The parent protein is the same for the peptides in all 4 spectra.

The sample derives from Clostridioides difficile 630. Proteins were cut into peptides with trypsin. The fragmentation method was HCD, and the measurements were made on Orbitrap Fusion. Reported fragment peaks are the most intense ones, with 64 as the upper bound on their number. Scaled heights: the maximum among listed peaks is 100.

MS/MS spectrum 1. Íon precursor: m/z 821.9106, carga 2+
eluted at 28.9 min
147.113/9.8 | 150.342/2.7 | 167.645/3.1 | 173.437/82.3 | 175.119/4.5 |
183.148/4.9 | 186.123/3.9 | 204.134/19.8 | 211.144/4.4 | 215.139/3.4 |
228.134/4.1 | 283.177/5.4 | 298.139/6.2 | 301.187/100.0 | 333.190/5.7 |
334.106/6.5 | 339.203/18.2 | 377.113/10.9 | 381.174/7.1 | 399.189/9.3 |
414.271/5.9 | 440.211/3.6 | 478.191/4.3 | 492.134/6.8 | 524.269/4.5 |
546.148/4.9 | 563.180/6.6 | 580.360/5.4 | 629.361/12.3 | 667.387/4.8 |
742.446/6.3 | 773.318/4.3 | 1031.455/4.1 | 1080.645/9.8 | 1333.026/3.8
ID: ADM[+15.9949]NDPLQIGASIPGK
Reliability: 0.99
Peak identities:
147.113/9.8 (y1) | 150.342/2.7 (none) | 167.645/3.1 (none) | 173.437/82.3 (none) | 175.119/4.5 (none) |
183.148/4.9 (PL-28 internal) | 186.123/3.9 (y2-18) | 204.134/19.8 (y2) | 211.144/4.4 (PL internal) | 215.139/3.4 (none) |
228.134/4.1 (none) | 283.177/5.4 (y3-18) | 298.139/6.2 (none) | 301.187/100.0 (y3) | 333.190/5.7 (none) |
334.106/6.5 (b3) | 339.203/18.2 (PLQ internal) | 377.113/10.9 (DM[+15.9949]N internal) | 381.174/7.1 (none) | 399.189/9.3 (none) |
414.271/5.9 (y4) | 440.211/3.6 (NDPL internal) | 478.191/4.3 (none) | 492.134/6.8 (none) | 524.269/4.5 (none) |
546.148/4.9 (b5-17) | 563.180/6.6 (b5) | 580.360/5.4 (none) | 629.361/12.3 (y7) | 667.387/4.8 (none) |
742.446/6.3 (y8) | 773.318/4.3 (b7) | 1031.455/4.1 (none) | 1080.645/9.8 (y11) | 1333.026/3.8 (none)

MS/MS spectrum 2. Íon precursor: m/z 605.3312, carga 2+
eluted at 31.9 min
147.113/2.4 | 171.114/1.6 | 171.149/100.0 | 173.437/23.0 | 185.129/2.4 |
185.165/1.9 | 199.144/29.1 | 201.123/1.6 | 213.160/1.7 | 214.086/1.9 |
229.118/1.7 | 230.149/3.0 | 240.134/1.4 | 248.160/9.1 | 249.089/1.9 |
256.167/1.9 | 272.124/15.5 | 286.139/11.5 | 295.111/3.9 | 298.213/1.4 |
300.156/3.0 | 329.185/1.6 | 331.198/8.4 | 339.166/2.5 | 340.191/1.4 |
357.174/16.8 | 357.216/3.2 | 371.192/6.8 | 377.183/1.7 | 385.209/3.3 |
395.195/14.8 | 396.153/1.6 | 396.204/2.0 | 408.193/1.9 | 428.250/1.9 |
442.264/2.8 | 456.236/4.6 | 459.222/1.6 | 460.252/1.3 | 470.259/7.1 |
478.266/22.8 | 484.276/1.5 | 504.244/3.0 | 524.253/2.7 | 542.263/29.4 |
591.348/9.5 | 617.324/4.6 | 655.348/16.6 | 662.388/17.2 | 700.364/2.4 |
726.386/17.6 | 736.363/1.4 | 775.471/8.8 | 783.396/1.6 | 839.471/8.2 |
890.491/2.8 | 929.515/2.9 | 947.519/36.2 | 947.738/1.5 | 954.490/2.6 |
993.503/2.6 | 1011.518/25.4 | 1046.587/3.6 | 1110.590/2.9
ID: VVGDLAIFM[+15.9949]TK
Reliability: 0.99
Peak identities:
147.113/2.4 (y1) | 171.114/1.6 (none) | 171.149/100.0 (a2) | 173.437/23.0 (none) | 185.129/2.4 (LA internal) |
185.165/1.9 (none) | 199.144/29.1 (b2) | 201.123/1.6 (DL-28 internal) | 213.160/1.7 (none) | 214.086/1.9 (none) |
229.118/1.7 (DL internal) | 230.149/3.0 (y2-18) | 240.134/1.4 (none) | 248.160/9.1 (y2) | 249.089/1.9 (M[+15.9949]T internal) |
256.167/1.9 (b3) | 272.124/15.5 (VGD internal) | 286.139/11.5 (GDL internal) | 295.111/3.9 (FM[+15.9949] internal) | 298.213/1.4 (LAI internal) |
300.156/3.0 (DLA internal) | 329.185/1.6 (none) | 331.198/8.4 (y3-64) | 339.166/2.5 (none) | 340.191/1.4 (none) |
357.174/16.8 (GDLA internal) | 357.216/3.2 (none) | 371.192/6.8 (b4) | 377.183/1.7 (y3-18) | 385.209/3.3 (VGDL internal) |
395.195/14.8 (y3) | 396.153/1.6 (none) | 396.204/2.0 (none) | 408.193/1.9 (IFM[+15.9949] internal) | 428.250/1.9 (none) |
442.264/2.8 (none) | 456.236/4.6 (none) | 459.222/1.6 (none) | 460.252/1.3 (none) | 470.259/7.1 (none) |
478.266/22.8 (y4-64) | 484.276/1.5 (b5) | 504.244/3.0 (none) | 524.253/2.7 (y4-18) | 542.263/29.4 (y4) |
591.348/9.5 (y5-64) | 617.324/4.6 (none) | 655.348/16.6 (y5) | 662.388/17.2 (y6-64) | 700.364/2.4 (none) |
726.386/17.6 (y6) | 736.363/1.4 (none) | 775.471/8.8 (y7-64) | 783.396/1.6 (none) | 839.471/8.2 (y7) |
890.491/2.8 (none) | 929.515/2.9 (none) | 947.519/36.2 (y9-64) | 947.738/1.5 (none) | 954.490/2.6 (y8) |
993.503/2.6 (y9-18) | 1011.518/25.4 (y9) | 1046.587/3.6 (y10-64) | 1110.590/2.9 (y10)

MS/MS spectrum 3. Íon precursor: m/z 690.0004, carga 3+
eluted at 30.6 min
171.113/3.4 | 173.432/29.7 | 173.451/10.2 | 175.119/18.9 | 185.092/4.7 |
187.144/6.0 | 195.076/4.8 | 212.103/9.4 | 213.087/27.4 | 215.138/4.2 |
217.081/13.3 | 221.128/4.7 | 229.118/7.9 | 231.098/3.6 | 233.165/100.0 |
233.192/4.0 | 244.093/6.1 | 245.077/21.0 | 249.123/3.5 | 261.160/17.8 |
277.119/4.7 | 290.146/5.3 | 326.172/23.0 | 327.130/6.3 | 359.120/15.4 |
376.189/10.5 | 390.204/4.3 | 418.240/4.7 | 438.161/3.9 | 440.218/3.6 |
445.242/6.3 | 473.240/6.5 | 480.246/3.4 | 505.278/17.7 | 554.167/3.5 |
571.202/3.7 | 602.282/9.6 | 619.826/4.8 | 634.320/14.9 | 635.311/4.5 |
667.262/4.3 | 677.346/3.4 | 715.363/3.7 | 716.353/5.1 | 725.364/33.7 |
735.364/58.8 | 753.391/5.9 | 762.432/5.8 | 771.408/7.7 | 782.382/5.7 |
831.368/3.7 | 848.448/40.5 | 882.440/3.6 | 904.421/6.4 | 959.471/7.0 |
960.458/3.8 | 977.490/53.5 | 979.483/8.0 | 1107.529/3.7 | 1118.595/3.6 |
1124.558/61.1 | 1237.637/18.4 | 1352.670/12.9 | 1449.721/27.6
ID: FIDENPDLFEITESKDR
Reliability: 0.99
Peak identities:
171.113/3.4 (none) | 173.432/29.7 (none) | 173.451/10.2 (none) | 175.119/18.9 (y1) | 185.092/4.7 (PD-28 internal) |
187.144/6.0 (IT-28 internal) | 195.076/4.8 (none) | 212.103/9.4 (NP internal) | 213.087/27.4 (PD internal) | 215.138/4.2 (IT internal) |
217.081/13.3 (ES internal) | 221.128/4.7 (none) | 229.118/7.9 (ID internal) | 231.098/3.6 (TE internal) | 233.165/100.0 (a2) |
233.192/4.0 (none) | 244.093/6.1 (EN internal) | 245.077/21.0 (DE internal) | 249.123/3.5 (FE-28 internal) | 261.160/17.8 (b2) |
277.119/4.7 (FE internal) | 290.146/5.3 (y2) | 326.172/23.0 (PDL internal) | 327.130/6.3 (NPD internal) | 359.120/15.4 (DEN internal) |
376.189/10.5 (b3) | 390.204/4.3 (LFE internal) | 418.240/4.7 (y3) | 438.161/3.9 (none) | 440.218/3.6 (NPDL internal) |
445.242/6.3 (none) | 473.240/6.5 (PDLF internal) | 480.246/3.4 (y8-18(2+)) | 505.278/17.7 (y4) | 554.167/3.5 (none) |
571.202/3.7 (none) | 602.282/9.6 (PDLFE internal) | 619.826/4.8 (none) | 634.320/14.9 (y5) | 635.311/4.5 (none) |
667.262/4.3 (none) | 677.346/3.4 (none) | 715.363/3.7 (PDLFEI internal) | 716.353/5.1 (y12-18(2+)) | 725.364/33.7 (y12(2+)) |
735.364/58.8 (y6) | 753.391/5.9 (none) | 762.432/5.8 (none) | 771.408/7.7 (none) | 782.382/5.7 (y13(2+)) |
831.368/3.7 (none) | 848.448/40.5 (y7) | 882.440/3.6 (none) | 904.421/6.4 (y15(2+)) | 959.471/7.0 (y8-18) |
960.458/3.8 (y8-17) | 977.490/53.5 (y8) | 979.483/8.0 (none) | 1107.529/3.7 (y9-17) | 1118.595/3.6 (none) |
1124.558/61.1 (y9) | 1237.637/18.4 (y10) | 1352.670/12.9 (y11) | 1449.721/27.6 (y12)

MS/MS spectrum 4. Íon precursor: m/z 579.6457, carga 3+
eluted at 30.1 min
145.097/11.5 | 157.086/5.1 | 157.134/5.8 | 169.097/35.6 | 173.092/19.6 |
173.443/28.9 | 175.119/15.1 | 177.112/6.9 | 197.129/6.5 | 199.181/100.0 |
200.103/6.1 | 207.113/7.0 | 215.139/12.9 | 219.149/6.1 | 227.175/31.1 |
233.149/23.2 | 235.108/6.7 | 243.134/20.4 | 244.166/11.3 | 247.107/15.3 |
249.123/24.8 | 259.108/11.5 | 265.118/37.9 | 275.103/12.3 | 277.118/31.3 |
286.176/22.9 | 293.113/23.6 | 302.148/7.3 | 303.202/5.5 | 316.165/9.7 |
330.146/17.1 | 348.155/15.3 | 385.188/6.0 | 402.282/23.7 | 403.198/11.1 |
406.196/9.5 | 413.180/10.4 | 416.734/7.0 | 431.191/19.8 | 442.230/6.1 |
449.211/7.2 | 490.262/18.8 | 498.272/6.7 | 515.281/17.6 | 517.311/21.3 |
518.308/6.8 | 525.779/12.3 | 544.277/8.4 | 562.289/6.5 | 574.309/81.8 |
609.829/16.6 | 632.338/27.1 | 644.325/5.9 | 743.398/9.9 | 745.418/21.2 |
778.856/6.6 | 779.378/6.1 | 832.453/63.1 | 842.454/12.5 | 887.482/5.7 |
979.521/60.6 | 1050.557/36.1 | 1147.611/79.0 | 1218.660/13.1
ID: IIEYAPAFSLDDKVR
Reliability: 0.99
Peak identities:
145.097/11.5 (none) | 157.086/5.1 (none) | 157.134/5.8 (none) | 169.097/35.6 (AP internal) | 173.092/19.6 (none) |
173.443/28.9 (none) | 175.119/15.1 (y1) | 177.112/6.9 (none) | 197.129/6.5 (none) | 199.181/100.0 (a2) |
200.103/6.1 (none) | 207.113/7.0 (YA-28 internal) | 215.139/12.9 (IE-28 internal) | 219.149/6.1 (none) | 227.175/31.1 (b2) |
233.149/23.2 (none) | 235.108/6.7 (YA internal) | 243.134/20.4 (IE internal) | 244.166/11.3 (none) | 247.107/15.3 (none) |
249.123/24.8 (none) | 259.108/11.5 (none) | 265.118/37.9 (EY-28 internal) | 275.103/12.3 (EY-18 internal) | 277.118/31.3 (none) |
286.176/22.9 (none) | 293.113/23.6 (EY internal) | 302.148/7.3 (none) | 303.202/5.5 (none) | 316.165/9.7 (PAF internal) |
330.146/17.1 (none) | 348.155/15.3 (none) | 385.188/6.0 (none) | 402.282/23.7 (y3) | 403.198/11.1 (YAPA internal) |
406.196/9.5 (IEY internal) | 413.180/10.4 (none) | 416.734/7.0 (y7(2+)) | 431.191/19.8 (none) | 442.230/6.1 (none) |
449.211/7.2 (none) | 490.262/18.8 (y8(2+)) | 498.272/6.7 (none) | 515.281/17.6 (none) | 517.311/21.3 (y4) |
518.308/6.8 (none) | 525.779/12.3 (y9(2+)) | 544.277/8.4 (none) | 562.289/6.5 (none) | 574.309/81.8 (y10(2+)) |
609.829/16.6 (y11(2+)) | 632.338/27.1 (y5) | 644.325/5.9 (none) | 743.398/9.9 (none) | 745.418/21.2 (y6) |
778.856/6.6 (none) | 779.378/6.1 (none) | 832.453/63.1 (y7) | 842.454/12.5 (none) | 887.482/5.7 (none) |
979.521/60.6 (y8) | 1050.557/36.1 (y9) | 1147.611/79.0 (y10) | 1218.660/13.1 (y11)

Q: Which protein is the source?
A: Pyruvate carboxylase (pycA, Q18CA4).

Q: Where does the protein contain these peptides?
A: IIEYAPAFSLDDKVR (242-256), FIDENPDLFEITESKDR (451-467), VVGDLAIFMTK (878-888), ADMNDPLQIGASIPGK (1069-1084).

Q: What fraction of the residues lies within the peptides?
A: They cover 59 of 1143 residues (5%).